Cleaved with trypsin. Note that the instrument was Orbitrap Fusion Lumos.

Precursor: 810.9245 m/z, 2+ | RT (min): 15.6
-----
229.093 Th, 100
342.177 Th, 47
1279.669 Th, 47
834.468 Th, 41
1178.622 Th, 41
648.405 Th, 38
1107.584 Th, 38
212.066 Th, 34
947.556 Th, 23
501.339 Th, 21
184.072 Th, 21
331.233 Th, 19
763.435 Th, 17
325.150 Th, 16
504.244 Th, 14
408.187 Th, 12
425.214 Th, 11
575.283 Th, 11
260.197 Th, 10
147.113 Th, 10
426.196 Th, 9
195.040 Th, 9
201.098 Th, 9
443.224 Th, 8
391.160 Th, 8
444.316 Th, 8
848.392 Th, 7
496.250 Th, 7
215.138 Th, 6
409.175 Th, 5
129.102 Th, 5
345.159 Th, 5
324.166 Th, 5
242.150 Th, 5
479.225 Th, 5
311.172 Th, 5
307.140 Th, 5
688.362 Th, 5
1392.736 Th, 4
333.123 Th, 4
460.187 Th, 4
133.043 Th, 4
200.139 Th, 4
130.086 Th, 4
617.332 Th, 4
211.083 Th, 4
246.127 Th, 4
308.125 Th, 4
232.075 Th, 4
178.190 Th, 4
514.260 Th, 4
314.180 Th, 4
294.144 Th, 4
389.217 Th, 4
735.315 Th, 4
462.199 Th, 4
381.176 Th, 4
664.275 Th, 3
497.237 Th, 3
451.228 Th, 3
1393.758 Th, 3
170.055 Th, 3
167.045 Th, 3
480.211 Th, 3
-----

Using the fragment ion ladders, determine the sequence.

Precursor (2+) at m/z 810.9245: neutral mass 1619.834 Da.

y series, C-terminal end first, starting from the mass of water plus a proton (19.018):
y1 147.113: +128.095 = K
y2 260.197: +113.084 = L/I
y3 331.233: +71.036 = A
y4 444.316: +113.083 = L/I
y5 501.339: +57.023 = G
y6 648.405: +147.066 = F
y7 763.435: +115.030 = D
y8 834.468: +71.033 = A
y9 947.556: +113.088 = L/I
y10 1107.584: +160.028 = C(+57.02)
y11 1178.622: +71.038 = A
y12 1279.669: +101.047 = T
Whole peptide (MH+) minus the last y ion: 341.17 = a gap, not read here

b-ion ladder, read starting at the N-terminus, from a single proton (1.007):
b2 229.093: +228.086 = a mass that would fit M + P, or N + N
b3 342.177: +113.084 = L/I
b4 443.224: +101.047 = T
b5 514.260: +71.036 = A

That gives (228.086 Da)LTAC[+57.0215]LADFGLALK; these steps do not settle the rest. L is written for L/I.

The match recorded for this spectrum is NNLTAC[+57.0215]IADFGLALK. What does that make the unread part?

- NN: calculated 228.086, observed 228.086
Calculated mass 1619.834 Da; observed 1619.834 Da.

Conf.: secure, 99%
Marked peaks:
| m/z | ion |
|---|---|
| 147.113 | y1 |
| 260.197 | y2 |
| 331.233 | y3 |
| 444.316 | y4 |
| 501.339 | y5 |
| 648.405 | y6 |
| 763.435 | y7 |
| 834.468 | y8 |
| 947.556 | y9 |
| 1107.584 | y10 |
| 1178.622 | y11 |
| 1279.669 | y12 |
| 229.093 | b2 |
| 342.177 | b3 |
| 443.224 | b4 |
| 514.260 | b5 |
| 129.102 | y1-H2O |
| 130.086 | y1-NH3 |
| 688.362 | y13-NH3^2+ |
| 211.083 | b2-H2O |
| 212.066 | b2-NH3 |
| 324.166 | b3-H2O |
| 325.150 | b3-NH3 |
| 425.214 | b4-H2O |
| 426.196 | b4-NH3 |
| 496.250 | b5-H2O |
| 497.237 | b5-NH3 |
| 201.098 | a2 |
| 314.180 | a3 |
| 215.138 | internal-LT |
| 232.075 | internal-AC[+57.0215] |
| 242.150 | internal-GLA |
| 333.123 | internal-TAC[+57.0215] |
| 345.159 | internal-AC[+57.0215]I |
| 389.217 | internal-FGLA |
| 391.160 | internal-ADFG |
| 460.187 | internal-C[+57.0215]IAD |
| 133.043 | imm. C(cam) |